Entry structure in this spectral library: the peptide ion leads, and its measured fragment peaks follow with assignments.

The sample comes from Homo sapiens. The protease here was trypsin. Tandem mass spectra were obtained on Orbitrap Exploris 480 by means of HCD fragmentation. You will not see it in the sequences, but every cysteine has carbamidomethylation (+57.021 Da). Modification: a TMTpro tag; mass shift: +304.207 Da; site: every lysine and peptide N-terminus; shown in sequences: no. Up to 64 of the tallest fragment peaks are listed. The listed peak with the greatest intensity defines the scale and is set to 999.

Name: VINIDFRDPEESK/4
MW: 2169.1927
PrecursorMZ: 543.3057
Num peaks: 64
110.071 74
120.081 311 imm(F)
136.076 92
166.086 55
171.076 42
175.119 42
183.113 50
197.128 50
199.071 47
200.139 67 int IN-CO
226.164 42 y1++
227.102 52 int PE
228.134 65 int IN
230.170 225
235.107 42
269.679 72 y2++
305.214 348 tag ion
376.288 232 a1
388.288 109
403.279 74
404.283 999 b1
418.298 48
419.204 154 int DFR
436.254 58
451.320 737 y1
517.367 432 b2
533.325 74
534.230 72 int DFRD
534.374 60
538.352 342 y2
565.298 67
581.325 88
603.413 59 a3
617.303 102
618.378 61
621.299 60
630.848 81 b8-NH3++
631.410 535 b3
634.319 72
639.309 144
639.361 65 b8++
645.299 99
645.405 45
652.329 141
656.346 198 y8++
662.368 116
667.394 122 y3
675.436 120
676.356 131
695.370 53
705.356 63
713.860 147 y9++
723.366 159
732.330 60
733.405 80
738.415 57
752.410 73 b10++
760.326 43
774.340 53
789.441 87
859.520 49 b5
893.489 68 y5
1156.568 77
1271.596 82
Assignment confidence: confident